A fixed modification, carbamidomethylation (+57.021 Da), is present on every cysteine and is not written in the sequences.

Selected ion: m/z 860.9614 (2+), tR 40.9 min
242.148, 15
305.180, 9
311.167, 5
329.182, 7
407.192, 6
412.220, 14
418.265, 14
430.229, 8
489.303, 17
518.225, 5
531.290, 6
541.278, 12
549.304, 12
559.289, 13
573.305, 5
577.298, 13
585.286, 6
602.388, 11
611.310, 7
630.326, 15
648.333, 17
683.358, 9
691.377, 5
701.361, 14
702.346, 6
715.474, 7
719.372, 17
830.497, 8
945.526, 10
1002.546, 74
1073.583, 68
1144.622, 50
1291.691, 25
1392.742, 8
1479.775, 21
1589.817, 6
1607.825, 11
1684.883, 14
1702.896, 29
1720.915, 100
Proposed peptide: LQSTFAAGDDILALSAK
P(correct): 99%
PTMs: none
Calculated monoisotopic mass: 1719.9043 Da
Precursor error: +2.3 ppm
Intensity explained: 86%
Backbone bonds with an ion: 14 of 16
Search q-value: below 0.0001
Source protein: TonB-dependent receptor (CCNA_02048, A0A0H3C9P0)
Protein positions: 67-83
Annotation:
* 242.148 = b2
* 305.180 = y3
* 329.182 = b3
* 407.192 = int. STFA
* 412.220 = b4-H2O
* 418.265 = y4
* 430.229 = b4
* 489.303 = y5
* 549.304 = a5
* 559.289 = b5-H2O
* 577.298 = b5
* 602.388 = y6
* 630.326 = b6-H2O
* 648.333 = b6
* 691.377 = a7
* 701.361 = b7-H2O
* 702.346 = b7-NH3
* 715.474 = y7
* 719.372 = b7
* 830.497 = y8
* 945.526 = y9
* 1002.546 = y10
* 1073.583 = y11
* 1144.622 = y12
* 1291.691 = y13
* 1392.742 = y14
* 1479.775 = y15
* 1589.817 = y16-H2O
* 1607.825 = y16
* 1720.915 = parent

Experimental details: Sample source (organism): Caulobacter vibrioides NA1000. The sample: strain: NA1000; material: whole cells. Proteolysis was carried out with trypsin. Instrument for these spectra: timsTOF Pro.